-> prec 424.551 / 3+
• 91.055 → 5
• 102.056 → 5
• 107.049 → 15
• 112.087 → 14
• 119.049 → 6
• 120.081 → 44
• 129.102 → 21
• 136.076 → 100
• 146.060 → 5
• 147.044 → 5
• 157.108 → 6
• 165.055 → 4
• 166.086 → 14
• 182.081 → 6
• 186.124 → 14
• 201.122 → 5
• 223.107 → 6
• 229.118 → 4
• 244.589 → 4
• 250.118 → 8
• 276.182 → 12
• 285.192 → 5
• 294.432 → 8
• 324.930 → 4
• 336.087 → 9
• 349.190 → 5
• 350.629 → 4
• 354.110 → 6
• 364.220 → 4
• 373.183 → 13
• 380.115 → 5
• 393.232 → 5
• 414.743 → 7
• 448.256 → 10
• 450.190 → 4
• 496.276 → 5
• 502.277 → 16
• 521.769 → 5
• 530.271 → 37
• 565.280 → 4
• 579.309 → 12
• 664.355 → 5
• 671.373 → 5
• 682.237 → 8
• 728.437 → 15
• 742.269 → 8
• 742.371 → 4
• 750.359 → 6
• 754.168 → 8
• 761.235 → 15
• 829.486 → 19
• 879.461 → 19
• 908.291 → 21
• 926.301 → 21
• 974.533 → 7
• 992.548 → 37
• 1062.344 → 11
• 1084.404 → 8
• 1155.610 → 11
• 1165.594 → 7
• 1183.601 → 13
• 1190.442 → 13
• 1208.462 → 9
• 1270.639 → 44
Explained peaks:
* 102.056 = immonium E
* 112.087 = immonium R-NH3
* 120.081 = immonium F
* 136.076 = immonium Y
* 166.086 = y1
* 201.122 = b3²⁺
* 276.182 = a2
* 285.192 = int(GKV)
* 349.190 = int(YGK)
* 448.256 = int(YGKV)
* 502.277 = a4
* 530.271 = b4
* 579.309 = y5
* 742.371 = y6
* 750.359 = b6
ID: RFPEYGKVEF (98%)
Modifications: none
Formula: C61H86N14O16
Cleavages seen: 5 of 9
Source protein: Tensin-1 (TNS1, Q9HBL0)
Neutral mass: 1270.631 Da

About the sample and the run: The biological source of the sample is Homo sapiens. Recorded for this sample: extract: MHC class I immunoprecipitated peptides. The peptides went into the measurement without being digested by a protease. The instrument was orbitrap.